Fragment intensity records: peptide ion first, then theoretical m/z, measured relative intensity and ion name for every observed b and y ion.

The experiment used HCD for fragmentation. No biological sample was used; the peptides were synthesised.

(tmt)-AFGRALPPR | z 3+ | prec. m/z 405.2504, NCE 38
-----
175.12 Th / 859 (y1)
185.12 Th / 110 (y3++)
272.17 Th / 270 (y2)
301.21 Th / 330 (b1)
331.20 Th / 739 (b4++)
355.23 Th / 30 (y6++)
366.72 Th / 529 (b5++)
369.22 Th / 999 (y3)
383.74 Th / 50 (y7++)
423.26 Th / 899 (b6++)
448.28 Th / 240 (b2)
457.27 Th / 130 (y8++)
471.79 Th / 80 (b7++)
482.31 Th / 210 (y4)
505.30 Th / 200 (b3)
553.35 Th / 290 (y5)
661.40 Th / 40 (b4)
732.44 Th / 10 (b5)
-----

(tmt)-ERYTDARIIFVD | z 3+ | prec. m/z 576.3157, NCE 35
-----
134.04 Th / 220 (y1)
233.11 Th / 230 (y2)
258.16 Th / 483 (b2++)
359.21 Th / 110 (b1)
447.73 Th / 999 (b5++)
483.25 Th / 77 (b6++)
561.30 Th / 198 (b7++)
617.84 Th / 154 (b8++)
674.38 Th / 340 (b9++)
747.92 Th / 362 (b10++)
762.45 Th / 110 (y6)
833.49 Th / 406 (y7)
894.45 Th / 88 (b5)
-----

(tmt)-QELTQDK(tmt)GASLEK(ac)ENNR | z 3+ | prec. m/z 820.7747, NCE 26
-----
175.12 Th / 80 (y1)
289.16 Th / 20 (y2)
358.23 Th / 120 (b1)
403.20 Th / 140 (y3)
487.27 Th / 140 (b2)
532.25 Th / 30 (y4)
600.36 Th / 50 (b3)
651.38 Th / 130 (b7++)
679.89 Th / 50 (b8++)
701.40 Th / 50 (b4)
702.35 Th / 120 (y5)
715.41 Th / 190 (b9++)
758.92 Th / 999 (b10++)
816.43 Th / 190 (y12++)
829.46 Th / 30 (b5)
831.40 Th / 30 (y6)
879.99 Th / 180 (b12++)
930.98 Th / 40 (y14++)
944.49 Th / 340 (b6)
965.04 Th / 50 (b13++)
987.53 Th / 70 (y15++)
1029.56 Th / 100 (b14++)
1031.51 Th / 40 (y8)
1052.05 Th / 60 (y16++)
1143.60 Th / 40 (b16++)
1159.57 Th / 50 (y10)
-----

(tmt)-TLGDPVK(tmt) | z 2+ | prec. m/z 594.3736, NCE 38
-----
331.22 Th / 190 (b1)
376.28 Th / 310 (y1)
444.30 Th / 160 (b2)
475.34 Th / 30 (y2)
501.32 Th / 60 (b3)
572.40 Th / 999 (y3)
616.35 Th / 809 (b4)
687.42 Th / 40 (y4)
713.40 Th / 20 (b5)
744.45 Th / 70 (y5)
812.47 Th / 50 (b6)
857.53 Th / 50 (y6)
-----

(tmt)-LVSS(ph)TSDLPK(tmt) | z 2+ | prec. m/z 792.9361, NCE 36
-----
343.25 Th / 490 (b1)
376.28 Th / 310 (y1)
442.32 Th / 270 (b2)
473.33 Th / 999 (y2)
529.35 Th / 70 (b3)
586.41 Th / 200 (y3)
701.44 Th / 40 (y4)
788.47 Th / 30 (y5)
889.52 Th / 20 (y6)
-----

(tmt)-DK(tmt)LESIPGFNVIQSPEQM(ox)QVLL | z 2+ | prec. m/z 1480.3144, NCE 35
-----
245.19 Th / 20 (y2)
345.20 Th / 100 (b1)
472.31 Th / 10 (y4)
619.35 Th / 10 (y5)
702.46 Th / 70 (b2)
747.41 Th / 10 (y6)
815.54 Th / 90 (b3)
829.98 Th / 260 (b11++)
886.52 Th / 140 (b12++)
944.58 Th / 250 (b4)
950.55 Th / 160 (b13++)
973.50 Th / 160 (y8)
994.07 Th / 130 (b14++)
1031.61 Th / 490 (b5)
1060.53 Th / 50 (y9)
1107.11 Th / 60 (b16++)
1144.70 Th / 999 (b6)
1171.14 Th / 60 (b17++)
1188.59 Th / 30 (y10)
1241.75 Th / 20 (b7)
1244.66 Th / 40 (b18++)
1298.77 Th / 60 (b8)
1308.69 Th / 60 (b19++)
1358.22 Th / 40 (b20++)
1414.77 Th / 20 (b21++)
1445.84 Th / 80 (b9)
1559.88 Th / 120 (b10)
1658.95 Th / 120 (b11)
1772.04 Th / 110 (b12)
1815.93 Th / 20 (y16)
1900.09 Th / 90 (b13)
1987.13 Th / 50 (b14)
-----

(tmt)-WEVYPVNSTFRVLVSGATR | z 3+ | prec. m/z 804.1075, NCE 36
-----
175.12 Th / 559 (y1)
276.17 Th / 40 (y2)
404.23 Th / 100 (y4)
416.25 Th / 290 (b1)
491.26 Th / 180 (y5)
545.29 Th / 549 (b2)
553.33 Th / 60 (y10++)
590.33 Th / 210 (y6)
603.85 Th / 30 (y11++)
644.36 Th / 649 (b3)
647.37 Th / 100 (y12++)
703.41 Th / 320 (y7)
802.48 Th / 659 (y8)
807.42 Th / 999 (b4)
854.46 Th / 90 (b12++)
883.98 Th / 420 (y16++)
911.00 Th / 120 (b13++)
933.52 Th / 569 (y17++)
960.53 Th / 160 (b14++)
998.04 Th / 609 (y18++)
1003.55 Th / 240 (b6)
1004.05 Th / 80 (b15++)
1032.56 Th / 290 (b16++)
1068.08 Th / 310 (b17++)
1117.59 Th / 240 (b7)
1118.60 Th / 420 (b18++)
1204.62 Th / 60 (b8)
1305.67 Th / 40 (b9)
-----

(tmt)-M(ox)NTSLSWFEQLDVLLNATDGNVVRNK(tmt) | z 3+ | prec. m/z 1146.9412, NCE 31
-----
376.28 Th / 71 (y1)
508.31 Th / 999 (y7++)
708.89 Th / 71 (y11++)
765.43 Th / 71 (y12++)
792.41 Th / 214 (b5)
821.98 Th / 71 (y13++)
871.51 Th / 285 (y14++)
879.44 Th / 71 (b6)
1015.62 Th / 143 (y7)
1049.59 Th / 71 (y17++)
1065.52 Th / 143 (b7)
1187.65 Th / 71 (y19++)
1212.59 Th / 71 (b8)
1231.70 Th / 143 (y9)
1302.73 Th / 71 (y10)
1324.21 Th / 71 (y21++)
1341.63 Th / 71 (b9)
1416.78 Th / 143 (y11)
1529.86 Th / 71 (y12)
-----

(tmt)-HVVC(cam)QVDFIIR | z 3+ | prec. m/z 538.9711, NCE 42
-----
175.12 Th / 270 (y1)
184.12 Th / 40 (b1++)
233.65 Th / 70 (b2++)
283.19 Th / 70 (b3++)
288.20 Th / 90 (y2)
363.20 Th / 60 (b4++)
367.23 Th / 999 (b1)
381.73 Th / 20 (y6++)
401.29 Th / 80 (y3)
427.23 Th / 10 (b5++)
466.30 Th / 719 (b2)
548.36 Th / 370 (y4)
565.37 Th / 330 (b3)
663.38 Th / 260 (y5)
725.40 Th / 60 (b4)
762.45 Th / 110 (y6)
853.46 Th / 30 (b5)
890.51 Th / 60 (y7)
1050.54 Th / 40 (y8)
-----

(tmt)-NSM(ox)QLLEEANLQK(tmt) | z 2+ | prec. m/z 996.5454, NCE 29
-----
344.21 Th / 571 (b1)
376.28 Th / 999 (y1)
431.25 Th / 285 (b2)
504.33 Th / 571 (y2)
578.28 Th / 143 (b3)
617.42 Th / 285 (y3)
706.34 Th / 285 (b4)
731.46 Th / 285 (y4)
802.50 Th / 428 (y5)
819.42 Th / 285 (b5)
931.54 Th / 428 (y6)
1060.58 Th / 428 (y7)
1173.67 Th / 285 (y8)
-----